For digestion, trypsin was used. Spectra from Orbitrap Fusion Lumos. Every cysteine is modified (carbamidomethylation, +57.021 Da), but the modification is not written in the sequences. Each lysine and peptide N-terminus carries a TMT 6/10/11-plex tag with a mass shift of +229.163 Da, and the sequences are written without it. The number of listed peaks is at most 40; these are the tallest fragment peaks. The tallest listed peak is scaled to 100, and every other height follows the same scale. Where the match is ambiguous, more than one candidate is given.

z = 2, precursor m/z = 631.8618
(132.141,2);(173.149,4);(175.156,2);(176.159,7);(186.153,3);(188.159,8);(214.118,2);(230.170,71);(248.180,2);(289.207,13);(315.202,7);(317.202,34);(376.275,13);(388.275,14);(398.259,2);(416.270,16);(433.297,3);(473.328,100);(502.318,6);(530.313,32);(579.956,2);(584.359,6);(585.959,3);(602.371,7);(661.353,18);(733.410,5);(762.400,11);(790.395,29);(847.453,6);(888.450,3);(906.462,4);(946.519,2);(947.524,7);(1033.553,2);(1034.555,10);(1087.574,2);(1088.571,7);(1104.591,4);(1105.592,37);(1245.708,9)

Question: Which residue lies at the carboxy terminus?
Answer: Lysine [K].

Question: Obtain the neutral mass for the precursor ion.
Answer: 1261.709 Da, where the mass equals 2 times (m/z − 1.00728).

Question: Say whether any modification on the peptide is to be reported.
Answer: No reportable modification.

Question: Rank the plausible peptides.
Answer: SVNMEPK (99%)

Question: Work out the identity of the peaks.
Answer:
- internal VN, 214.12
- whole tag, 230.17
- a1, 289.21
- b1, 317.20
- y1, 376.28
- a2, 388.28
- b2-H2O, 398.26
- b2, 416.27
- y2, 473.33
- a3, 502.32
- b3, 530.31
- y3-H2O, 584.36
- y3, 602.37
- b4, 661.35
- y4, 733.41
- a5, 762.40
- b5, 790.40
- y5, 847.45
- y6, 946.52

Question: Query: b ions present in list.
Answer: b1, b2, b3, b4 and b5.

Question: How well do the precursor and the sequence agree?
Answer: Since the calculated m/z is 631.8626, the error works out to -1.2 ppm.

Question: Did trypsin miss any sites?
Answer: None.

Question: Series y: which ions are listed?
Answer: y1, y2, y3, y4, y5 and y6.